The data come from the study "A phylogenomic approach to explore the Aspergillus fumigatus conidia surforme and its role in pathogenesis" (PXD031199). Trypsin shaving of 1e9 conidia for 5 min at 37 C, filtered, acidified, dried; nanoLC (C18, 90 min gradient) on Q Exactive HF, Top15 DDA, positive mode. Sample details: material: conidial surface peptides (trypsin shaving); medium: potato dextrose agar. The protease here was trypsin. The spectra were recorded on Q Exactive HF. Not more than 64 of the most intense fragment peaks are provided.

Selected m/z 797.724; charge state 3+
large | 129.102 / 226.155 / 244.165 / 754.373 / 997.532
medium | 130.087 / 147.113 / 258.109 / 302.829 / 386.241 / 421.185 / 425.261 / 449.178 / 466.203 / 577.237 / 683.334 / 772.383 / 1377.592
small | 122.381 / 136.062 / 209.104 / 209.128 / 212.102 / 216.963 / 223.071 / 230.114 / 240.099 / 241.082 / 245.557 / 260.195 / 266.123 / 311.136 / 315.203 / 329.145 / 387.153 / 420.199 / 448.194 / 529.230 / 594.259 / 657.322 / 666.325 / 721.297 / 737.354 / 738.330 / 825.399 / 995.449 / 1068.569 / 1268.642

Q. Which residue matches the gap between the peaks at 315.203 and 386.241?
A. It works out to 71.038, which fits alanine (A) (residue mass 71.037).

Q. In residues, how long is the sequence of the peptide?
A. 22 amino acid residues.

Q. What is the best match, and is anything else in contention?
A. QEAHQGSKQEEAAPKQEEAAPK
Confidence: 0.99

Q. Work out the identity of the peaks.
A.
| m/z | ion |
|---|---|
| 244.17 | y_2 |
| 129.10 | y_1-H2O |
| 226.16 | y_2-H2O |
| 754.37 | y_7-H2O |
| 997.53 | y_9 |
| 147.11 | y_1 |
| 258.11 | b_2 |
| 449.18 | b_4-NH3 |
| 386.24 | y_4 |
| 1377.59 | b_13-NH3 |
| 772.38 | y_7 |
| 577.24 | b_5-NH3 |
| 130.09 | y_1-NH3 |
| 466.20 | b_4 |
| 683.33 | internal PKQEEA |
| 240.10 | b_2-H2O |
| 241.08 | b_2-NH3 |
| 230.11 | a_2 |
| 315.20 | y_3 |
| 1068.57 | y_10 |
| 594.26 | b_5 |
| 721.30 | b_7-NH3 |
| 448.19 | b_4-H2O |
| 387.15 | internal QEE |
| 311.14 | b_3-H2O |
| 266.12 | internal HQ |
| 209.10 | internal AH |
| 1268.64 | y_12 |
| 329.15 | b_3 |

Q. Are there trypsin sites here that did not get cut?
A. The missed-cleavage count is 2, with no cut after K8 and K15.

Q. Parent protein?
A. Uncharacterized protein (CNMCM8927_000433, A0AAN5YUL4, Aspergillus lentulus), residues 215 to 236; number of other genes with the same peptide: 1.

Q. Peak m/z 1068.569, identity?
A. The peak at m/z 1068.569 is the ion y_10, which here means the last 10 residues (APKQEEAAPK), charge 1+.

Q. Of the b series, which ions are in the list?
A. b2, b3, b4 and b5.